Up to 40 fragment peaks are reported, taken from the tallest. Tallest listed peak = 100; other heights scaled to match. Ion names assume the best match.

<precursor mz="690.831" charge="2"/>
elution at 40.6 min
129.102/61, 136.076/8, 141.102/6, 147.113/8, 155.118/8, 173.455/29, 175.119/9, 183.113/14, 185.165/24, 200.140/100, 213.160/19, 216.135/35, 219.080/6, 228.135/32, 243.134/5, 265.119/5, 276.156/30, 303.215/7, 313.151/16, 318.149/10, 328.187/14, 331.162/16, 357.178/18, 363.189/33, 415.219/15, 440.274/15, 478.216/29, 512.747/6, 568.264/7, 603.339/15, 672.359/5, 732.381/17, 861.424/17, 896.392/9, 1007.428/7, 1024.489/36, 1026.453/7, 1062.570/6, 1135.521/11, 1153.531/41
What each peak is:
y1-H2O+	129.102
immonium Y	136.076
y1+	147.113
a2+	200.140
b2+	228.135
internal-IE	243.134
y2+	303.215
b3+	357.178
y3+	440.274
y7++	512.747
y8-H2O++	568.264
y4+	603.339
y5+	732.381
y6+	861.424
y7+	1024.489
y8-H2O+	1135.521
y8+	1153.531
First choice: NIEYEEYHRK (prob. 99%)
Modified residues: none | Matched intensity: 54% | Backbone bonds with an ion: 8 of 9 | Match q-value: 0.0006 | Source protein: AlgX/AlgJ SGNH hydrolase-like domain-containing protein (HMPREF0397_1937, D5RFF2) | Position in protein: 105-114 | Taxon: Fusobacterium nucleatum | Precursor neutral mass: 1379.647 Da | Order not shown by the fragments: N1-I2

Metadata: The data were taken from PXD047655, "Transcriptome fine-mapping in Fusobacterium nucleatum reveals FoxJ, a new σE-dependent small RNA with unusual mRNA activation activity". The biological material was derived from Fusobacterium nucleatum subsp. nucleatum ATCC 23726. Recorded for this sample: strain: ATCC 23726; material: cells; genome: NZ_CP028109.1. enzyme=trypsin. Note that the data were acquired on Orbitrap Fusion with HCD fragmentation.